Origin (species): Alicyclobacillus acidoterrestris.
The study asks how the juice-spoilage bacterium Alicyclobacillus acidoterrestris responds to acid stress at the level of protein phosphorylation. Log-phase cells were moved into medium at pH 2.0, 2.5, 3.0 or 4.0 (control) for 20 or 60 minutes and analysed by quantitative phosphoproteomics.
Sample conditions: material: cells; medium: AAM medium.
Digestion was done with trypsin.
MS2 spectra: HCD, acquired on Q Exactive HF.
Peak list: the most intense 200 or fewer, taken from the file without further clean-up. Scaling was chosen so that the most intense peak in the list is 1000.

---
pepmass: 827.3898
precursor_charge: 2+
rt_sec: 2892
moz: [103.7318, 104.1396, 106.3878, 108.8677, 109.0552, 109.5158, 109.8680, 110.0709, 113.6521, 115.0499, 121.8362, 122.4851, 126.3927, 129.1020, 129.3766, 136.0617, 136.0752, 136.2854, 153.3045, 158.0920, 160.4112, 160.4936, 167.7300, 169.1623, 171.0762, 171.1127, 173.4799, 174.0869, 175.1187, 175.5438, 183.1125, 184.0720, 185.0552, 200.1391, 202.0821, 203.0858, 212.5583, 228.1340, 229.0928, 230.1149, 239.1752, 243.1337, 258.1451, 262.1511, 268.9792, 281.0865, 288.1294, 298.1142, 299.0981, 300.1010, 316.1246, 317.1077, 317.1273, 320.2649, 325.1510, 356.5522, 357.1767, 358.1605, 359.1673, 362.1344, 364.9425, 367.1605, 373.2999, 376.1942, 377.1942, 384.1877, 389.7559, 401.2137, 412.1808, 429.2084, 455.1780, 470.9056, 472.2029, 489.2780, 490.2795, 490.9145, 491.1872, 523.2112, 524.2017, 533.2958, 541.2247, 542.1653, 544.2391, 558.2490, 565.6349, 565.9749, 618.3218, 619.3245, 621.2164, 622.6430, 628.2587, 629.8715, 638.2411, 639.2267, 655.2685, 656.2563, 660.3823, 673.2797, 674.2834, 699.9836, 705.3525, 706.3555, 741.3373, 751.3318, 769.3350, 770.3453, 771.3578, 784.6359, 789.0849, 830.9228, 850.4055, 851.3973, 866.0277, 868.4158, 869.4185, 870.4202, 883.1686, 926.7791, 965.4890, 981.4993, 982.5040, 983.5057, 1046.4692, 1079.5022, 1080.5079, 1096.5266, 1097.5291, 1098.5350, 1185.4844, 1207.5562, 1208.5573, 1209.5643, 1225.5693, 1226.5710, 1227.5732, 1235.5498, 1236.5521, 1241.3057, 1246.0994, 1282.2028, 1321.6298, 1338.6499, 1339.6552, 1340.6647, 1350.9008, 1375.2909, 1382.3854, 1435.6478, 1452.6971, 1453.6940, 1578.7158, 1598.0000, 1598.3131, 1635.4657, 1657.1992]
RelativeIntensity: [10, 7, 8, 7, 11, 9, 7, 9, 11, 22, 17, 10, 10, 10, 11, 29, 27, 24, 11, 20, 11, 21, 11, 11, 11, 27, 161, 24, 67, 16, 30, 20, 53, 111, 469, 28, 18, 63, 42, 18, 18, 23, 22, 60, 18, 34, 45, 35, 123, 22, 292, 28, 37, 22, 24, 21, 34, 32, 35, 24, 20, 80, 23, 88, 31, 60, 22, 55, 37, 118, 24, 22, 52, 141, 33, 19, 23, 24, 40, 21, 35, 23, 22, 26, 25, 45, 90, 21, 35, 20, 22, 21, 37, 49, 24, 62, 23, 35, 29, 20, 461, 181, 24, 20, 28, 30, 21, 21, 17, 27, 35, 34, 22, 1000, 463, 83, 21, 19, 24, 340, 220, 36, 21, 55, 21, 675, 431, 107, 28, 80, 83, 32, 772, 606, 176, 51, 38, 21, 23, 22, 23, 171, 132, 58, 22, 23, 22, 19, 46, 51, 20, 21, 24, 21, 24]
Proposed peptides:
1. SNNLEDIYSELNSR (almost certain)
Chemical formula: C68H108N20O28; Monoisotopic mass: 1652.7642 Da; Precursor error: +0.5 ppm; Matched intensity: 81%; Source protein: Uncharacterized protein (K1I37_02080, T0CFM8); Species: Alicyclobacillus acidoterrestris; Precursor neutral mass: 1652.765 Da
Peak identities:
| m/z | ion |
|---|---|
| 175.1187 | y1 |
| 262.1511 | y2 |
| 376.1942 | y3 |
| 489.2780 | y4 |
| 618.3218 | y5 |
| 705.3525 | y6 |
| 868.4158 | y7 |
| 981.4993 | y8 |
| 1096.5266 | y9 |
| 1225.5693 | y10 |
| 1338.6499 | y11 |
| 1452.6971 | y12 |
| 202.0821 | b2 |
| 316.1246 | b3 |
| 429.2084 | b4 |
| 558.2490 | b5 |
| 673.2797 | b6 |
| 158.0920 | y1-NH3 |
| 359.1673 | y3-NH3 |
| 850.4055 | y7-H2O |
| 851.3973 | y7-NH3 |
| 1079.5022 | y9-NH3 |
| 1207.5562 | y10-H2O |
| 1321.6298 | y11-NH3 |
| 184.0720 | b2-H2O |
| 185.0552 | b2-NH3 |
| 298.1142 | b3-H2O |
| 299.0981 | b3-NH3 |
| 412.1808 | b4-NH3 |
| 541.2247 | b5-NH3 |
| 655.2685 | b6-H2O |
| 656.2563 | b6-NH3 |
| 769.3350 | b7-NH3 |
| 174.0869 | a2 |
| 288.1294 | a3 |
| 401.2137 | a4 |
| 200.1391 | internal-NL-CO |
| 228.1340 | internal-NL |
| 229.0928 | internal-NN |
| 243.1337 | internal-LE |
| 357.1767 | internal-NLE |
| 358.1605 | internal-LED |
| 472.2029 | internal-NLED |
| 136.0752 | Y immonium |
| 203.0858 | b2+i |
| 300.1010 | b3-NH3+i |
| 317.1273 | b3+i |
| 377.1942 | y3+i |
| 490.2795 | y4+i |
| 619.3245 | y5+i |
| 674.2834 | b6+i |
| 706.3555 | y6+i |
| 869.4185 | y7+i |
| 870.4202 | y7+2i |
| 982.5040 | y8+i |
| 983.5057 | y8+2i |
| 1080.5079 | y9-NH3+i |
| 1097.5291 | y9+i |
| 1098.5350 | y9+2i |
| 1208.5573 | y10-H2O+i |
| 1209.5643 | y10-H2O+2i |
| 1226.5710 | y10+i |
| 1227.5732 | y10+2i |
| 1339.6552 | y11+i |
| 1340.6647 | y11+2i |
| 1453.6940 | y12+i |